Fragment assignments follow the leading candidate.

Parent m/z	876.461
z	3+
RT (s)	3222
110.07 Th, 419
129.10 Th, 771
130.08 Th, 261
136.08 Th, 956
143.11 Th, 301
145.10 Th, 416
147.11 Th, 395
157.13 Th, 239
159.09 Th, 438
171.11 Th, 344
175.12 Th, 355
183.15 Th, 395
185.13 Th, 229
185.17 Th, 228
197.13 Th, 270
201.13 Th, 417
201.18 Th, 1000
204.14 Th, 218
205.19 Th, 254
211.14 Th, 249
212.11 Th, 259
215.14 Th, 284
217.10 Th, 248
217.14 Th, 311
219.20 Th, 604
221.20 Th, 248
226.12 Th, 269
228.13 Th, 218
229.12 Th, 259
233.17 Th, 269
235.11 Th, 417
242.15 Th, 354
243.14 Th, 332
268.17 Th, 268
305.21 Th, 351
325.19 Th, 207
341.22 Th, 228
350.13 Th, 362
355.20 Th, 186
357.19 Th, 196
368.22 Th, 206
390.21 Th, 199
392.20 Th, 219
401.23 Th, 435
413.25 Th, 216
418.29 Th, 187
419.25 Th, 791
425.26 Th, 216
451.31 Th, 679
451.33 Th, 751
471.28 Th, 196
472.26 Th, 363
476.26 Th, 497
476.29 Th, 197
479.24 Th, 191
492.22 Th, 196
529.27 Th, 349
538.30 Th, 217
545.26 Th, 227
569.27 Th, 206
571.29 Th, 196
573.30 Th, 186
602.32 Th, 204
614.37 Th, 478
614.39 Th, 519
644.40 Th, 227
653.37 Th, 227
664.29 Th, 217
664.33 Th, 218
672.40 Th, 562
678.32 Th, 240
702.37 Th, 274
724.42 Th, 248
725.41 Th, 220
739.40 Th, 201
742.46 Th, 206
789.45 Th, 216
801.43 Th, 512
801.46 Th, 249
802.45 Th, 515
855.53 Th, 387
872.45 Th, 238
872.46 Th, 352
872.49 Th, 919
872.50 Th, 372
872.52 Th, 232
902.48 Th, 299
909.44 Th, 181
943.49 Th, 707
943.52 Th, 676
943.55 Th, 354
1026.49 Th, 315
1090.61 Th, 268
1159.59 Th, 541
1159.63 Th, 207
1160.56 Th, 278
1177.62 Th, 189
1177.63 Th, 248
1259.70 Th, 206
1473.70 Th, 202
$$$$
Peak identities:
614.39 → y2
855.53 → y4
419.25 → b1
672.40 → b4
801.43 → b5
872.49 → b6
943.52 → b7
1177.62 → b9
725.41 → y3-NH3
1159.59 → b9-H2O
136.08 → imm(Y)
305.21 → tag ion
Proposed sequence: [iTRAQ8plex]-NGPVEAAFSVFSDFLQYK[iTRAQ8plex] (90%)
Molecular formula: C109[13C]14H183N27[15N]2O34
Theoretical neutral mass: 2626.3893 Da
Share of listed intensity explained: 20%
Protein: Cathepsin B (CTSB, A0ABI7WT34)
Protein's organism: Felis catus
Precursor neutral mass: 2626.361 Da

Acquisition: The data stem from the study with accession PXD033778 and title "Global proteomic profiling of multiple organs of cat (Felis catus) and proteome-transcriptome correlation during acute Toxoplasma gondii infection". The sample material stems from Felis catus. Sample conditions: time: 7 days post-infection. Enzyme: trypsin. Acquired on TripleTOF 5600.